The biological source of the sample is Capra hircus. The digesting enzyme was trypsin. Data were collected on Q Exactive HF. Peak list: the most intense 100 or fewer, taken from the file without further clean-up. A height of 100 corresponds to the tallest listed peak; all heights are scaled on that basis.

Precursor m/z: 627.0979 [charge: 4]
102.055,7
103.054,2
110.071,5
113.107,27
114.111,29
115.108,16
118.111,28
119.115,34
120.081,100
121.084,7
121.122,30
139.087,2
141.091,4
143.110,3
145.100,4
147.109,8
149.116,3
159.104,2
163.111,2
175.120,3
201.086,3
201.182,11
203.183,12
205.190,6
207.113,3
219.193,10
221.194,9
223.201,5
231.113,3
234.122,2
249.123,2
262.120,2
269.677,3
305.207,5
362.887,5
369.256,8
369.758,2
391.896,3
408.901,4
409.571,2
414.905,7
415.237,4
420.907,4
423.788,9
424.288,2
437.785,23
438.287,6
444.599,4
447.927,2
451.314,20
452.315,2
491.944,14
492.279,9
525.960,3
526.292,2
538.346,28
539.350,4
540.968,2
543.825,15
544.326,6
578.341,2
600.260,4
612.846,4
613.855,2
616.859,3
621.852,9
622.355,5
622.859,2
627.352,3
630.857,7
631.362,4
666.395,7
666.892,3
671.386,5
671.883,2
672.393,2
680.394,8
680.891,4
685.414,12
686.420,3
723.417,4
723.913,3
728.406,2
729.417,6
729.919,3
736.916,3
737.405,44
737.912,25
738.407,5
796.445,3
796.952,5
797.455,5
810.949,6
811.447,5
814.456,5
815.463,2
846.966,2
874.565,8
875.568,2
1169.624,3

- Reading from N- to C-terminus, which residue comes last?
  K, lysine.

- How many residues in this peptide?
  14 amino acid residues.

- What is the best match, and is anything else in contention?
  {"(+304.21)-K(+304.21)HPDSSVNFAEFSK(+304.21)": "very strong"}

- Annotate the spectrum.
  immonium E at 102.055 | immonium H at 110.071 | reporter at 113.107 | reporter at 114.111 | reporter at 115.108 | reporter at 118.111 | reporter at 119.115 | reporter at 121.122 | internal AE at 201.086 | y2 2+ at 269.677 | b4 3+ at 362.887 | b1 2+ at 369.256 | b1 2+ 13C at 369.758 | b5 3+ at 391.896 | b6 3+ at 420.907 | b2 2+ at 437.785 | b2 2+ 13C at 438.287 | y1 at 451.314 | y1 13C at 452.315 | b8 3+ at 491.944 | b8 3+ 13C at 492.279 | y2 at 538.346 | y2 13C at 539.350 | b9 3+ at 540.968 | b4 2+ at 543.825 | b4 2+ 13C at 544.326 | b5-H2O 2+ at 578.341 | internal PDSSVN at 600.260 | b6-H2O 2+ at 621.852 | b6-H2O 2+ 13C at 622.355 | b6-H2O 2+ 13C2 at 622.859 | b6 2+ at 630.857 | b6 2+ 13C at 631.362 | b7-H2O 2+ at 671.386 | b7-H2O 2+ 13C at 671.883 | b7 2+ at 680.394 | b7 2+ 13C at 680.891 | y3 at 685.414 | y3 13C at 686.420 | b8-H2O 2+ at 728.406 | b8 2+ at 737.405 | b8 2+ 13C at 737.912 | b8 2+ 13C2 at 738.407 | y4-H2O at 796.445 | b9 2+ at 810.949 | b9 2+ 13C at 811.447 | y4 at 814.456 | y4 13C at 815.463 | b2 at 874.565 | b2 13C at 875.568

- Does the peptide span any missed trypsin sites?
  Cleavage was missed after K1, for a total of 1.

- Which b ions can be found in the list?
  b1, b2, b4, b5, b6, b7, b8 and b9.

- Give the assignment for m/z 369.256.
  The peak at m/z 369.256 comes from b1 2+, that is, the first residue (K), charge 2+.

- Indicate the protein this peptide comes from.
  High mobility group protein B2 (HMGB2, A0A452E6V0), residues 30 to 43; the same sequence is also encoded elsewhere (other genes: 6).